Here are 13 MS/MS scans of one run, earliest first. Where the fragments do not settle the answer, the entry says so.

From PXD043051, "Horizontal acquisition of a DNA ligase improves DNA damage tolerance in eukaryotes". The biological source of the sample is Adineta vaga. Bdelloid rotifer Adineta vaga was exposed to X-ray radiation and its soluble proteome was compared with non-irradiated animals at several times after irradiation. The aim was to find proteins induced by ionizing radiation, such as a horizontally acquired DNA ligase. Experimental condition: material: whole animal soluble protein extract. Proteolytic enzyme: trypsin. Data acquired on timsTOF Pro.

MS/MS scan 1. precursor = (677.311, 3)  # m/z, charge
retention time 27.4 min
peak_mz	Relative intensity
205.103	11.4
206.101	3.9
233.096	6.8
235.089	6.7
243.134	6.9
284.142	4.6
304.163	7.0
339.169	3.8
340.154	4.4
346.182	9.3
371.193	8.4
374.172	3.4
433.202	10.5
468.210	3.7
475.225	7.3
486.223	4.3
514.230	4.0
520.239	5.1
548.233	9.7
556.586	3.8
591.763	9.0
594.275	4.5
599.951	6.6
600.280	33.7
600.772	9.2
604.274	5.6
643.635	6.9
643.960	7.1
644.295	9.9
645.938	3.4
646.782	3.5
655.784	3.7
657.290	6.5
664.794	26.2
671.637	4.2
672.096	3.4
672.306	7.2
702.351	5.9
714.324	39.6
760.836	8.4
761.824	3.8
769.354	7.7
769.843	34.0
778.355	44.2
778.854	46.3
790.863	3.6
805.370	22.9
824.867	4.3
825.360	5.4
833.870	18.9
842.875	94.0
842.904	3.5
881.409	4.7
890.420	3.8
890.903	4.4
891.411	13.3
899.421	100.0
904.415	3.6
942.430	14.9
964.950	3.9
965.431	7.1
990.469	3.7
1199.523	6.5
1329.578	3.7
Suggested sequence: not identified

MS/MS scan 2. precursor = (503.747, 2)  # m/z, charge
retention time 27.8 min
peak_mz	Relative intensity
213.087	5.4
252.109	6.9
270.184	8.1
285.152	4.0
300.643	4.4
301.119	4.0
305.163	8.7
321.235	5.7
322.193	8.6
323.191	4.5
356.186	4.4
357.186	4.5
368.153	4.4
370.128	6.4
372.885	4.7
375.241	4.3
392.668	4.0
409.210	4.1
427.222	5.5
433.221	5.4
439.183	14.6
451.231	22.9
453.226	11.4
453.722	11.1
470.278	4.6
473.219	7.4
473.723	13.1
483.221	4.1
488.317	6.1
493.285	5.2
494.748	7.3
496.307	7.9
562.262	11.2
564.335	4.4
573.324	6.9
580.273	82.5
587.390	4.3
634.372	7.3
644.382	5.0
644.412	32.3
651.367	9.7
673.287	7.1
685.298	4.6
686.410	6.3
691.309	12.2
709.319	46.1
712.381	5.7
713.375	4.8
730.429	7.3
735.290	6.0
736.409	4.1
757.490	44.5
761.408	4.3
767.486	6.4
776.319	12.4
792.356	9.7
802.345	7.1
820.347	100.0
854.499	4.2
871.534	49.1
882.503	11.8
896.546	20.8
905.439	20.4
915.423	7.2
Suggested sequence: TLT(-18.01)EEEFR
Reliability: 75%
Also possible: T(-18.01)LTEEEFR (confidence 5%); TLTE(-18.01)EEFR (confidence 5%)
The fragments leave the site open.
Interpreted peaks (first sequence):
ion	m/z
y2	322.19
y3	451.23
y4	580.27
y5	709.32
y6	792.36
y7	905.44
y7²⁺	453.23
b4	427.22
b6	685.30
y2-NH3	305.16
y3-H2O	433.22
y4-H2O	562.26
y5-H2O	691.31
b4-H2O	409.21
a3	270.18
p-H2O²⁺	494.75

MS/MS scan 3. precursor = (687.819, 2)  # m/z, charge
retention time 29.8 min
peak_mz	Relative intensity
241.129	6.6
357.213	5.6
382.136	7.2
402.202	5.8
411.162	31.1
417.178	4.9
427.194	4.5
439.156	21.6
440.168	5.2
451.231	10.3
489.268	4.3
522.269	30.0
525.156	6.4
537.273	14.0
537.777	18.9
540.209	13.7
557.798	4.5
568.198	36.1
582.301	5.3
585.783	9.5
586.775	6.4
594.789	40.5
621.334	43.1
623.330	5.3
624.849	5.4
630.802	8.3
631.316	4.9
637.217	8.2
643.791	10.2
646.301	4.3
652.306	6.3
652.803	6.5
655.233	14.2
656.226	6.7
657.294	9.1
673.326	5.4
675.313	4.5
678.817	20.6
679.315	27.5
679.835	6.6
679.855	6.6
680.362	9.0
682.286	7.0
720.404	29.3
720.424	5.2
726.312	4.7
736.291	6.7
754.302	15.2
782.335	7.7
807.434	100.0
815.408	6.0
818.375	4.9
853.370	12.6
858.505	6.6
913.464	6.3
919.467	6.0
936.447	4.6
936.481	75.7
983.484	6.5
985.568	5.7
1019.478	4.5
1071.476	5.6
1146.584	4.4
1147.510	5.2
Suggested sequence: no peptide assigned

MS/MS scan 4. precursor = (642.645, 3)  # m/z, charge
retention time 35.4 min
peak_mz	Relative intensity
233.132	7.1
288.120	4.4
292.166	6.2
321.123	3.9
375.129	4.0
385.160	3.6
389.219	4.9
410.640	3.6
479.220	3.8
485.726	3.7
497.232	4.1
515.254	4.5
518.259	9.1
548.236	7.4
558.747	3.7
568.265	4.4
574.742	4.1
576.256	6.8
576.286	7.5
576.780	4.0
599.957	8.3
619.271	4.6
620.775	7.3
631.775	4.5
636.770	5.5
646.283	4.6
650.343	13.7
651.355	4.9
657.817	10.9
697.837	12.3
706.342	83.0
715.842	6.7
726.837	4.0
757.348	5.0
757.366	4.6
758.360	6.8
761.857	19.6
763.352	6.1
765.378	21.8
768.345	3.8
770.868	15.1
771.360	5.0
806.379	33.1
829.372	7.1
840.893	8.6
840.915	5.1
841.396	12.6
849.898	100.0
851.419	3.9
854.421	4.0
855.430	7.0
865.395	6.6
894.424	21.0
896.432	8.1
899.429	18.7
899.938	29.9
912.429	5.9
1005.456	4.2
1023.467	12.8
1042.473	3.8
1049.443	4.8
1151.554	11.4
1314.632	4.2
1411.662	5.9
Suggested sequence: GAVSAEPYKEEDAT(-18.01)SYVK
Reliability: 45%
Also possible: GAVSAEPYKEEDATS(-18.01)YVK (confidence 35%)
The fragments leave the site open.
Interpreted peaks (first sequence):
ion	m/z
y6	650.34
y7	765.38
y8	894.42
y9	1023.47
y10	1151.55
y10²⁺	576.29
y11	1314.63
y11²⁺	657.82
y12	1411.66
y12²⁺	706.34
y13²⁺	770.87
y14²⁺	806.38
y15²⁺	849.90
y16²⁺	899.43
y16³⁺	599.96
b6	515.25
y9-H2O	1005.46
y12-NH3²⁺	697.84
y13-H2O²⁺	761.86
y15-H2O²⁺	840.89
y15-NH3²⁺	841.40
b6-H2O	497.23
b8-H2O	757.35
int(SAE)	288.12
int(YK)	292.17
int(PYK)	389.22
int(EPYK)	518.26
y16²⁺ isotope	899.94

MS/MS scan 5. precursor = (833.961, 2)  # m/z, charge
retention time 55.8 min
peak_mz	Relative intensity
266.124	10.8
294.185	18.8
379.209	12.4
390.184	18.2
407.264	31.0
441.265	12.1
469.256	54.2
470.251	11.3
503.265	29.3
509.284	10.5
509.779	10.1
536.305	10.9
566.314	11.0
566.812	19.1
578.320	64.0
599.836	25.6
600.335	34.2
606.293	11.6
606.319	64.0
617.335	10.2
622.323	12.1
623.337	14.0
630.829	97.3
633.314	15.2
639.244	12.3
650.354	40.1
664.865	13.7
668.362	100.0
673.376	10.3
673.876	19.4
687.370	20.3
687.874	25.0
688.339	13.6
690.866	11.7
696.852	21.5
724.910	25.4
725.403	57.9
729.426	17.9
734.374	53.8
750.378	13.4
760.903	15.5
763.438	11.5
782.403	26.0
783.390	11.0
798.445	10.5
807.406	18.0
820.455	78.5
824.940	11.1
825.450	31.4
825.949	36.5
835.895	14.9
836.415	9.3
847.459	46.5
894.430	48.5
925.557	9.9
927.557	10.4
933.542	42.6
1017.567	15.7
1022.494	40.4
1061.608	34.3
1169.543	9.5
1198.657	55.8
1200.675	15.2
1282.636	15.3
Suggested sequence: unassigned

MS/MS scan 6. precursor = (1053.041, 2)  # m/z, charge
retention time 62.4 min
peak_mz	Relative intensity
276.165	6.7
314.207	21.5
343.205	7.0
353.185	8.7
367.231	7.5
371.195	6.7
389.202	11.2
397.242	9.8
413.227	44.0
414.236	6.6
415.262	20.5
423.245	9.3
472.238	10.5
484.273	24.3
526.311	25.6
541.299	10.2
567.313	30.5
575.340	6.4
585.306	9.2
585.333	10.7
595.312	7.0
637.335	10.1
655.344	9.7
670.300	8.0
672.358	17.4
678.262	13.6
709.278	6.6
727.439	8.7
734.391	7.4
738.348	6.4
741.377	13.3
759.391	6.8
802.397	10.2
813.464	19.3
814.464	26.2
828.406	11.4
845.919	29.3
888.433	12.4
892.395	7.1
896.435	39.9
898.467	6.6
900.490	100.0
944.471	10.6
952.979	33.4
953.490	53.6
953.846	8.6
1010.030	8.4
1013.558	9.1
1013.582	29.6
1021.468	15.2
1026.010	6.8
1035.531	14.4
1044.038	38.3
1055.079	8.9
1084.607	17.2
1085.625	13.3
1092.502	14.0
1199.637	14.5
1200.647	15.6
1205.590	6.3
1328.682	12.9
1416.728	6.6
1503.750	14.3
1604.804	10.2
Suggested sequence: no confident match

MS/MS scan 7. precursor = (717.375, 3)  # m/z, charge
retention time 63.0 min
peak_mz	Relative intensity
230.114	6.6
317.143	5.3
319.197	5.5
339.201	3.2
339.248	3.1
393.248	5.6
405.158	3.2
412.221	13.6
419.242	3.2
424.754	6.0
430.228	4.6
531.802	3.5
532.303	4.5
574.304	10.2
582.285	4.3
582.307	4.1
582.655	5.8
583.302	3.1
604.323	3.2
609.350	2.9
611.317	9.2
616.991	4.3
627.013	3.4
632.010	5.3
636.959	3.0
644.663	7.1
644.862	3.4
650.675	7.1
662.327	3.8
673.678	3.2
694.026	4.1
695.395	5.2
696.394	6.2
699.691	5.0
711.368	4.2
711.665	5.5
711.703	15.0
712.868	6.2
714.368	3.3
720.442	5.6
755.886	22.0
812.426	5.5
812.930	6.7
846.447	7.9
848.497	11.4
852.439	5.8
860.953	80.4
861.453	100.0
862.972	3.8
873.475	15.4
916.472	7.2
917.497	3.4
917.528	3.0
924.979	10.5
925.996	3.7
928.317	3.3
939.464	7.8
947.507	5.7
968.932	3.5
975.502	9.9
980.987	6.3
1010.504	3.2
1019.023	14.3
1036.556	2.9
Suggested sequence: unassigned

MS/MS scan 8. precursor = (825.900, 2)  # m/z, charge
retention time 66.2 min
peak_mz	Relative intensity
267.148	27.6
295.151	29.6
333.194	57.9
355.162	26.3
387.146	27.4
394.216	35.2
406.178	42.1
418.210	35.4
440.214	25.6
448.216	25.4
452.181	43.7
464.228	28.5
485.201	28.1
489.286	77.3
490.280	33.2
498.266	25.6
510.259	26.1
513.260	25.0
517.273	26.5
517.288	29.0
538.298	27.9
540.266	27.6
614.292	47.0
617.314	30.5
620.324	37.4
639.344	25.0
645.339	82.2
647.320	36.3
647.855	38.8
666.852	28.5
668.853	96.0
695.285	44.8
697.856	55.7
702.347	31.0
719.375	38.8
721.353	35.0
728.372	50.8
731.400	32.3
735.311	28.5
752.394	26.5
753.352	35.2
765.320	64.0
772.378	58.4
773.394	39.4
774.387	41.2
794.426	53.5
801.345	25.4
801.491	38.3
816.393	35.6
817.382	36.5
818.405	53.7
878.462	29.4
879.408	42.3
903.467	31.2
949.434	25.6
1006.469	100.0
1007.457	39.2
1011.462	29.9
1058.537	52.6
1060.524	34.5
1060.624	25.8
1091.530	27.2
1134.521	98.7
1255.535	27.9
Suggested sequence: no confident match

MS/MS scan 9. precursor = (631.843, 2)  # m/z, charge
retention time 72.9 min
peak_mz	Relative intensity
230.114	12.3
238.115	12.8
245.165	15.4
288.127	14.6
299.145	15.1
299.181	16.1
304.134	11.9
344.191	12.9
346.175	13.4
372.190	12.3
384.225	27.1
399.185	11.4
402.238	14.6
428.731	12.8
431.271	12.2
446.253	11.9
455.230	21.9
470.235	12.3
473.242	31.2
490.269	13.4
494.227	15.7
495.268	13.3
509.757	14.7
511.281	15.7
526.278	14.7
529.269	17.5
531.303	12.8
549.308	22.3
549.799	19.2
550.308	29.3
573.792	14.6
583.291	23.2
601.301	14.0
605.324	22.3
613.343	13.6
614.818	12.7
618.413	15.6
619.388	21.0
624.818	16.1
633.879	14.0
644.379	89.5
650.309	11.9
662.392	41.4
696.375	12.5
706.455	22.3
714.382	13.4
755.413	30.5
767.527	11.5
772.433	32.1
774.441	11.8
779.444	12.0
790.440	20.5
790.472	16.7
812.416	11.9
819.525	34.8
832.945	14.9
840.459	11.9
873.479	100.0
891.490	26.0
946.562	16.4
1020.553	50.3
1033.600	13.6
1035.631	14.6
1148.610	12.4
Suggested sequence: no reliable match

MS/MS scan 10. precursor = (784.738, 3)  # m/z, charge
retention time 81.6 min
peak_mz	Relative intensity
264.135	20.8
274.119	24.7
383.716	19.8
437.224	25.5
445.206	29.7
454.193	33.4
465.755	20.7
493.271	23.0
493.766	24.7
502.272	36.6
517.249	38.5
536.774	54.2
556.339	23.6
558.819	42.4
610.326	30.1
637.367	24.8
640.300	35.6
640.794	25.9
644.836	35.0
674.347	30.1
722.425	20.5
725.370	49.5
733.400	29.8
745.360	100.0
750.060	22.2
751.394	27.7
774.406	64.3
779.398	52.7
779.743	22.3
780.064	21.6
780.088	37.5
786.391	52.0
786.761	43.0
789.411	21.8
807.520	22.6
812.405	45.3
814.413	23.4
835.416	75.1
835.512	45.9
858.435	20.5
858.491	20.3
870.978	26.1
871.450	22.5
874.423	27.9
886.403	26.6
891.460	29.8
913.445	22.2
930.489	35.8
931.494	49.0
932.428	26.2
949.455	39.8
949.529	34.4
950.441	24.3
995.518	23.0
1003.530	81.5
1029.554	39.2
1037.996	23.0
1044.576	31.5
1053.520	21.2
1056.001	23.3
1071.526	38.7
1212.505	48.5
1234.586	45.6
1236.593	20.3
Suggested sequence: RPPQFYTLIGDINGLQMC(+57.02)VK as its M+2 isotope
Reliability: 65%
Also possible: RPPQFYTLIGDIN(+0.98)GLQMC(+57.02)VK as its M+1 isotope (confidence 10%)
A deamidated peptide is hard to tell from a heavier isotope of the unmodified one.
Interpreted peaks (first sequence):
ion	m/z
y7	835.42
y8	949.46
y11	1234.59
y12²⁺	674.35
b6	789.41
b8	1003.53
b8²⁺	502.27
b9²⁺	558.82
b11²⁺	644.84
y8-NH3	932.43
b7-NH3²⁺	437.22
b8-H2O²⁺	493.27
b8-NH3²⁺	493.77

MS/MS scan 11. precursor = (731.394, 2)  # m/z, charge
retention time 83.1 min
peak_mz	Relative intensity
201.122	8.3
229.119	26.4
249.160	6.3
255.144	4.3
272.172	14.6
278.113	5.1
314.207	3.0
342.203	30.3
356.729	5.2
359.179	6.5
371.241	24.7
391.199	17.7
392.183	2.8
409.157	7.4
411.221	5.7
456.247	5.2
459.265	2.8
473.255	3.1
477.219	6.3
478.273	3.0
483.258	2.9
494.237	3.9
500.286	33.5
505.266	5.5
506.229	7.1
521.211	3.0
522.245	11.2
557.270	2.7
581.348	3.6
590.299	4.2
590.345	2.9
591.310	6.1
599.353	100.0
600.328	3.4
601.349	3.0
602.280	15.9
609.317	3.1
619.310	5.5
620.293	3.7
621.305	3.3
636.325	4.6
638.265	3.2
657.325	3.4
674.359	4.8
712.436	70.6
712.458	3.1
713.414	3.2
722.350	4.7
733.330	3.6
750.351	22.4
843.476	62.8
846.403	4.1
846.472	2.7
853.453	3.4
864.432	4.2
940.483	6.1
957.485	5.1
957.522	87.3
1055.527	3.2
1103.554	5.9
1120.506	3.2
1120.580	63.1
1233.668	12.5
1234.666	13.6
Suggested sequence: unidentified

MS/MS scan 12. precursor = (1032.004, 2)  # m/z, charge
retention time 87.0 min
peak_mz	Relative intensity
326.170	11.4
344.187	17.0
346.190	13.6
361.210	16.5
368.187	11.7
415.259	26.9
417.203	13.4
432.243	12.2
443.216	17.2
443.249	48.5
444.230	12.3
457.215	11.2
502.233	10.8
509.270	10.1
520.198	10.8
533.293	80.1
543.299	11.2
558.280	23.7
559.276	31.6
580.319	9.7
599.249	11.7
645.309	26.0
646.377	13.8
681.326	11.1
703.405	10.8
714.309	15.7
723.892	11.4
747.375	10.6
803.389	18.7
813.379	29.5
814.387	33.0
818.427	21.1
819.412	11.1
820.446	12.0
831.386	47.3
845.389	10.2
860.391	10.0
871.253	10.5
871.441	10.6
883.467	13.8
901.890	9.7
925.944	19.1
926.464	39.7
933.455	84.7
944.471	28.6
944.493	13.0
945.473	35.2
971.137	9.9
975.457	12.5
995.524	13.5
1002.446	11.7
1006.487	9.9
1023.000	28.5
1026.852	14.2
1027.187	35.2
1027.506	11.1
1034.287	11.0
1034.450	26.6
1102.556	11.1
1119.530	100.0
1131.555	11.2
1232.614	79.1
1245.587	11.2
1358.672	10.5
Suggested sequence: LTEVDAW(+15.99)LWDDGITADVK
Reliability: 45%
Interpreted peaks:
ion	m/z
y3	361.21
y4	432.24
y5	533.29
y6	646.38
y7	703.41
y8	818.43
y9	933.46
y10	1119.53
y11	1232.61
y17²⁺	975.46
b3	344.19
b4	443.25
b5	558.28
b7	831.39
b8	944.47
b10	1245.59
b3-H2O	326.17
b7-H2O	813.38
b8-H2O	926.46
a4	415.26
a7	803.39
p-H2O²⁺	1023.00
int(DAW(+15.99)L)	502.23

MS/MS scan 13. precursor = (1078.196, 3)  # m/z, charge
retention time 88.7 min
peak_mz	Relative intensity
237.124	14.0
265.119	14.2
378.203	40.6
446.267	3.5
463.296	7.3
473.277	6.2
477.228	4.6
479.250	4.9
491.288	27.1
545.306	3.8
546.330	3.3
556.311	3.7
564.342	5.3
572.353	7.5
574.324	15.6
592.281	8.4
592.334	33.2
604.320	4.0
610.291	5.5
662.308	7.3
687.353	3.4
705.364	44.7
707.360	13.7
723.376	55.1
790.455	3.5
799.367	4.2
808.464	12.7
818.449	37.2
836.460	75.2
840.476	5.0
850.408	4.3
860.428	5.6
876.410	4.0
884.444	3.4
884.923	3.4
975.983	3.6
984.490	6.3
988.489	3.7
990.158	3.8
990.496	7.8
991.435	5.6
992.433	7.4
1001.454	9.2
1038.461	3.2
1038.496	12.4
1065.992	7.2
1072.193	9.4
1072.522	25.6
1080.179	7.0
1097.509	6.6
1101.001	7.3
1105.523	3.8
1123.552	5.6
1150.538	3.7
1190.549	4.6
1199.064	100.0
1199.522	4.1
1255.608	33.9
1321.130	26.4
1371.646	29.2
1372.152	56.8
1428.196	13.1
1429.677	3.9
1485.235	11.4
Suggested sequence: unassigned